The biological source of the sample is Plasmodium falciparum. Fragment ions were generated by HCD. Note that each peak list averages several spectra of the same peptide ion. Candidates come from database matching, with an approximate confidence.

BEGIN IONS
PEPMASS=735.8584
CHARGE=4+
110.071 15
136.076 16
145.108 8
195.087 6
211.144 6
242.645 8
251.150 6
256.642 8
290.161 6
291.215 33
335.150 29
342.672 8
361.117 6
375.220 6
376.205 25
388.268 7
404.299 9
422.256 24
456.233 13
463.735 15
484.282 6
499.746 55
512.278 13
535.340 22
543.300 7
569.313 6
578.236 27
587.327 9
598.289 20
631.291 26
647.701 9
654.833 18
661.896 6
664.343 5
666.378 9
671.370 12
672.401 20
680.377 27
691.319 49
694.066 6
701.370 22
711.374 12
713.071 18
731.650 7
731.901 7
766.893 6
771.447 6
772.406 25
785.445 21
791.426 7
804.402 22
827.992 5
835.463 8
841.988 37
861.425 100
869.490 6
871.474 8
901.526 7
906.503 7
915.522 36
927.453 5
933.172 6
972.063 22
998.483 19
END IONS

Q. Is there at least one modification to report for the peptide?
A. Yes, report an iTRAQ 4-plex tag on the N-terminus, carbamidomethylation on C15 and an iTRAQ 4-plex tag on K22.

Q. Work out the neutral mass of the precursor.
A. 2939.404 Da, where the mass equals 4 times (m/z − 1.00728).

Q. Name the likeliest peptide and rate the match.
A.
* (+144.10)-MVHNGIEYGDMQLIC(+57.02)EAYHLMK(+144.10) | 0.99

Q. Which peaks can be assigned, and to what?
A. 110.071 (immonium H), 136.076 (immonium Y), 145.108 (cleaved tag), 256.642 (b3++), 291.215 (y1+), 361.117 (C(+57.02)EA internal), 375.220 (b2+), 422.256 (y2+), 484.282 (a3+), 512.278 (b3+), 535.340 (y3+), 598.289 (y8++), 654.833 (y9++), 672.401 (y4+), 711.374 (y10++), 766.893 (y11-NH3++), 835.463 (y5+), 906.503 (y6+)